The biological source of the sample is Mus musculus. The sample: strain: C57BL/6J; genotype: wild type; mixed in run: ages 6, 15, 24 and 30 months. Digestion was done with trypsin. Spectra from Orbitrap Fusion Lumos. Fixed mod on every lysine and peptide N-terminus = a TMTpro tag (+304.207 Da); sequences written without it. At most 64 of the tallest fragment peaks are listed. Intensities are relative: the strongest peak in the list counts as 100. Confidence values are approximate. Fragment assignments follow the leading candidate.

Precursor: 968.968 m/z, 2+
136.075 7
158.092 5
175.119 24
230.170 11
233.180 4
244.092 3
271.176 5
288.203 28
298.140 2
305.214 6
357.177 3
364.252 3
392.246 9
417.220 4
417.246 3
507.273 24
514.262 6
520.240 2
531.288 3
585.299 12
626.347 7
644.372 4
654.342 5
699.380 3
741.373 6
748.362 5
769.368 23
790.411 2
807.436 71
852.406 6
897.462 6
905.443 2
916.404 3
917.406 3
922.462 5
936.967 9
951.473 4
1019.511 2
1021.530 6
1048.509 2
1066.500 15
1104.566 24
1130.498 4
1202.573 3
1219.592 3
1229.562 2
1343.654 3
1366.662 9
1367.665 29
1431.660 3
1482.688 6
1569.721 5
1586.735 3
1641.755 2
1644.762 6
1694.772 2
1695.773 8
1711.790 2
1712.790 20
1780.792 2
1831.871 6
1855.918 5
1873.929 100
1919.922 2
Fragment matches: y1 +R at 175.12, y2 +L at 288.20, y3 +E at 417.25, y4 +N at 531.29, y5 +L at 644.37, y6 +Y at 807.44, y7 +D at 922.46, y8 +V at 1021.53, b1 +S at 392.25, b2 +D at 507.27, b3 +F at 654.34, b4 +D at 769.37, b5 +M[+15.9949] at 916.40, b7 +VD at 1130.50, y1-NH3 at 158.09, y2-NH3 at 271.18, y4-NH3 at 514.26, y6-NH3 at 790.41, y7-NH3 at 905.44, y9-CH4SO at 1104.57, y10-CH4SO at 1219.59, y11-CH4SO at 1366.66, b5-CH4SO at 852.41, b6-CH4SO at 951.47, b7-CH4SO at 1066.50, b8-CH4SO at 1229.56, a1 at 364.25, a3 at 626.35, a4 at 741.37, prec-CH4SO^2 at 936.97, int NE at 244.09, int LNE at 357.18, int YLNE at 520.24, imm Y at 136.08, whole tag at 305.21, b5 iso1 at 917.41
Best match: SDFDM[+15.9949]VDYLNELR
Confidence in the match: high, 99%
Also possible: none in contention
Mods: oxidation on M5 | Molecular formula: C78[13C]7H130N18[15N]2O29S | Theoretical neutral mass: 1935.9209 Da | Explained intensity: 57% | Bond coverage: 12 of 12 | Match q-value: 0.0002 | Protein: Importin subunit beta-1 (Kpnb1, P70168) | Position in protein: 750-762 | Protein's organism: Mus musculus | Order not shown by the fragments: none